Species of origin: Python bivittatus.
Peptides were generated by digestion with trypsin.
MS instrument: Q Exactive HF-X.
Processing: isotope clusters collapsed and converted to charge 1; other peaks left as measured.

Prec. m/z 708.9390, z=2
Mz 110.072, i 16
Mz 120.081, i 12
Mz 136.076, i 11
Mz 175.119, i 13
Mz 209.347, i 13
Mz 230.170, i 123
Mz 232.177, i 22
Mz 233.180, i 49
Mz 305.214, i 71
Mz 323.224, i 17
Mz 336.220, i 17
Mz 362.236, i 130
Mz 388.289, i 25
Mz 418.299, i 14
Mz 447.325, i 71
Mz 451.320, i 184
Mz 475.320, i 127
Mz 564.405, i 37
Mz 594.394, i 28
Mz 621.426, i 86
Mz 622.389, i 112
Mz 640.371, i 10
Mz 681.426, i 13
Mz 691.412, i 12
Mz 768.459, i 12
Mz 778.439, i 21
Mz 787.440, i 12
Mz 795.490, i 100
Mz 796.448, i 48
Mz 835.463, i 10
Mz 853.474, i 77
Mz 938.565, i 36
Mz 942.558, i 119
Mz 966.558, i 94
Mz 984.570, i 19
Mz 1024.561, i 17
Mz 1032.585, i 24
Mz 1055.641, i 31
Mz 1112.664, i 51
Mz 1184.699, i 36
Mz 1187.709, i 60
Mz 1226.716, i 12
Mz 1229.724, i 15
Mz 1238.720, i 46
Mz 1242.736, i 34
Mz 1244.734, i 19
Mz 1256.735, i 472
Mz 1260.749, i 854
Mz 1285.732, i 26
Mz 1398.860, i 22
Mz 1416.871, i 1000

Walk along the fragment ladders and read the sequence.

The precursor ion (m/z 708.9390, charge 2+) has a neutral mass of 1415.863 Da.

From a start of water plus a proton (19.018), the y ions read from the C-terminal end:
y1 451.320: +432.302 = K(+304.21)
y2 564.405: +113.085 = L/I
y3 621.426: +57.021 = G
y5 795.490: +174.064 = perhaps S + S
y6 942.558: +147.068 = F
y7 1055.641: +113.083 = L/I
From the final y ion to the full peptide (MH+): 361.23 = G with the terminal +304.21

b series, reading in from the N-terminus, initial value a proton (1.007):
b1 362.236: +361.229 = G with the terminal +304.21
b2 475.320: +113.084 = L/I
b3 622.389: +147.069 = F
b5 796.448: +174.059 = perhaps S + S
b6 853.474: +57.026 = G
b7 966.558: +113.084 = L/I
Gap from the last b ion to MH+ - H2O: 432.30 = K(+304.21)

What the steps support is [TMTpro]-GLF[174.059 Da]GLK[TMTpro]; they leave the rest open. Each L may be isoleucine.

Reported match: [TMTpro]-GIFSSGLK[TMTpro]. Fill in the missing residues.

SS accounts for the 174.059 gap (calc. 174.064).
Its calculated mass is 1415.863 Da, and the precursor gives 1415.863.

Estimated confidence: 0.99
Ion assignments: prec at 1416.871, y1 at 451.320, b1 at 362.236, b2 at 475.320, y6 at 942.558, b3 at 622.389, y5 at 795.490, b7 at 966.558, y3 at 621.426, b6 at 853.474, a2 at 447.325, intact tag at 305.214, b5 at 796.448, y2 at 564.405, a7 at 938.565, y7 at 1055.641, a3 at 594.394, b5-H2O at 778.439, F immonium at 120.081, a5 at 768.459, b4-H2O at 691.412, b6-H2O at 835.463